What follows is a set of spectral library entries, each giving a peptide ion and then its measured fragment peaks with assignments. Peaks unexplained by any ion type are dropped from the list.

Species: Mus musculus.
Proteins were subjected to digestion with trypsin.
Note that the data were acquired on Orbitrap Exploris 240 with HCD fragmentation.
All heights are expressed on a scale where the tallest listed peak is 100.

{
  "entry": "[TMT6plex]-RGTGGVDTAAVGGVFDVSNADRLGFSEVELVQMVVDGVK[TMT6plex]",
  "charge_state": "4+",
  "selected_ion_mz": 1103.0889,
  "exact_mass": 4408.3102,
  "peaks": [[120.081,7,"imm(F)"],[228.134,9,"int VQ"],[230.170,13,"intact tag"],[260.106,6,"int QM"],[359.175,8,"int VQM"],[376.276,56,"y1"],[436.744,31,"b7++"],[475.345,12,"y2"],[487.267,7,"b8++"],[522.786,22,"b9++"],[532.367,100,"y3"],[544.308,6,"y8-NH3++"],[558.305,49,"b10++"],[607.839,28,"b11++"],[636.350,17,"b12++"],[647.394,74,"y4"],[664.861,33,"b13++"],[714.395,27,"b14++"],[746.462,85,"y5"],[787.929,11,"b15++"],[845.444,36,"b16++"],[845.531,47,"y6"],[872.480,23,"b7"],[894.977,10,"b17++"],[938.494,5,"b18++"],[955.817,15,"b27+++"],[976.571,30,"y7"],[988.840,10,"b28+++"],[1031.854,40,"b29+++"],[1044.566,5,"b9"],[1069.547,9,"b30+++"],[1087.607,13,"y8-NH3"],[1115.603,12,"b10"],[1166.598,5,"b22++"],[1203.700,6,"y9"],[1214.673,8,"b11"],[1311.192,4,"y22++"],[1328.715,6,"b13"],[1433.222,12,"b27++"],[1482.759,5,"b28++"],[1538.766,4,"b29-NH3++"],[1547.279,24,"b29++"],[1589.824,5,"y28-NH3++"],[1603.821,8,"b30++"],[1639.357,6,"y29-NH3++"],[1653.354,6,"b31++"],[1689.880,5,"b16"]]
}
Estimated probability: 0.99

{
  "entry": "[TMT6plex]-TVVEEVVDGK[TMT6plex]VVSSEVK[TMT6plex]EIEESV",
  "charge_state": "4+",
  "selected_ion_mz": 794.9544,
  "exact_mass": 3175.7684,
  "peaks": [[118.086,28,"y1"],[187.107,7,"y2-H2O"],[205.118,36,"y2"],[215.139,6,"int EI-CO"],[230.170,34,"intact tag"],[241.082,9,"int EE-H2O"],[243.134,6,"int EI"],[259.093,14,"int EE"],[316.151,6,"y3-H2O"],[331.218,9,"b1"],[430.287,18,"b2"],[514.356,7,"int GK[TMT6plex]V"],[529.355,28,"b3"],[530.314,20,"int DGK[TMT6plex]"],[629.383,23,"int VDGK[TMT6plex]"],[658.398,35,"b4"],[757.946,29,"b10++"],[787.441,100,"b5"],[807.480,28,"b11++"],[824.823,25,"b17+++"],[857.014,15,"b12++"],[858.509,24,"a6"],[867.838,61,"b18+++"],[886.510,50,"b6"],[900.531,7,"b13++"],[905.532,19,"b19+++"],[948.547,30,"b20+++"],[985.575,7,"b7"],[991.561,15,"b21+++"],[1008.569,11,"b15++"],[1039.091,6,"y15++"],[1044.584,8,"y7-H2O"],[1062.590,10,"y7"],[1096.608,7,"y16++"],[1100.604,20,"b8"]]
}
Estimated probability: 0.99

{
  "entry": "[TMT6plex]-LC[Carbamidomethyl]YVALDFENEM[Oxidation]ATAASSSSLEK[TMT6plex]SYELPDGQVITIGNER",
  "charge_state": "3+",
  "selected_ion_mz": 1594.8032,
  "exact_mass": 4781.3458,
  "peaks": [[120.081,10,"imm(F)"],[175.119,27,"y1"],[230.170,67,"intact tag"],[304.162,5,"y2"],[315.260,18,"a1"],[343.255,31,"b1"],[458.201,4,"y4-NH3"],[475.227,37,"y4"],[475.294,7,"a2"],[503.286,41,"b2"],[588.311,15,"y5"],[638.354,23,"a3"],[666.349,55,"b3"],[689.358,35,"y6"],[737.423,18,"a4"],[765.418,68,"b4"],[802.443,18,"y7"],[808.459,5,"a5"],[836.455,68,"b5"],[901.511,12,"y8"],[949.539,36,"b6"],[1064.567,67,"b7"],[1074.579,9,"y17++"],[1075.081,17,"y17++ M+1"],[1086.591,100,"y10"],[1201.619,6,"y11"],[1211.635,14,"b8"],[1281.652,5,"y12-NH3"],[1298.672,60,"y12"],[1340.680,20,"b9"],[1411.756,18,"y13"],[1440.745,6,"y25++"],[1540.797,9,"y14"],[1703.868,6,"y15"],[1704.863,7,"y15 M+1"],[1790.892,7,"y16"]]
}
Estimated probability: 0.99